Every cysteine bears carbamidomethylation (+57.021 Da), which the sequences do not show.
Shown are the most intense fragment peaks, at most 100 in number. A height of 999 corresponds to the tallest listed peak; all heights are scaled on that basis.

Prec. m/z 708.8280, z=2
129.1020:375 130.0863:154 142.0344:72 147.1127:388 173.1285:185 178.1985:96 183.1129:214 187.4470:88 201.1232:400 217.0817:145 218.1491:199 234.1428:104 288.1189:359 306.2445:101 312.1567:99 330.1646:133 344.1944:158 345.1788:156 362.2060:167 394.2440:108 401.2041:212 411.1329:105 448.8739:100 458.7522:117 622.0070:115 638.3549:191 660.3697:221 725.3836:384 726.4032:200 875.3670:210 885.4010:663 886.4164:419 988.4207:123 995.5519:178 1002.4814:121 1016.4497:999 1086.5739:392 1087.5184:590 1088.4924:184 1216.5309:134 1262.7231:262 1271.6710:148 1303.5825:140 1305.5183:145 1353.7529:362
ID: LSEAMCSYIQSK
Reliability: high, 99%
Formula: C59H97N15O21S2
Calculated mass: 1415.6425 Da
Mass error: -0.7 ppm
Matched intensity: 56%
Source protein: Augmin complex subunit dgt3 (LOC113502465, A0A7E5WGL1)
Ions assigned: 1016.4497: y(8), 885.4010: y(7), 201.1232: b(2), 147.1127: y(1), 725.3836: y(6), 129.1020: y(1)-H2O, 288.1189: internal SEA, 183.1129: b(2)-H2O, 401.2041: b(4), 638.3549: y(5), 173.1285: a(2), 362.2060: y(3), 344.1944: y(3)-H2O, 345.1788: y(3)-NH3, 130.0863: y(1)-NH3, 217.0817: internal SE, 1303.5825: y(11), 1216.5309: y(10), 330.1646: b(3), 411.1329: internal CSY, 234.1428: y(2), 312.1567: b(3)-H2O

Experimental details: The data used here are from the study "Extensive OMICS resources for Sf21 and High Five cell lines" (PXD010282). Organisms in this study: Spodoptera frugiperda and Trichoplusia ni. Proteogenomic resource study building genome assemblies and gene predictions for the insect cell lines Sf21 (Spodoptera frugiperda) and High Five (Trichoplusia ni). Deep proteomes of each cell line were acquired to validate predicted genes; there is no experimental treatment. Sample details: strain: High Five; material: cells; extract: tryptic peptides, high pH reversed-phase prefractionated; method: MaxQuant Andromeda peak list, HCD FTMS. Peptides were produced with trypsin as the protease. Peaks come from MaxQuant's processed lists, in which most multiply charged fragments are given as 1+.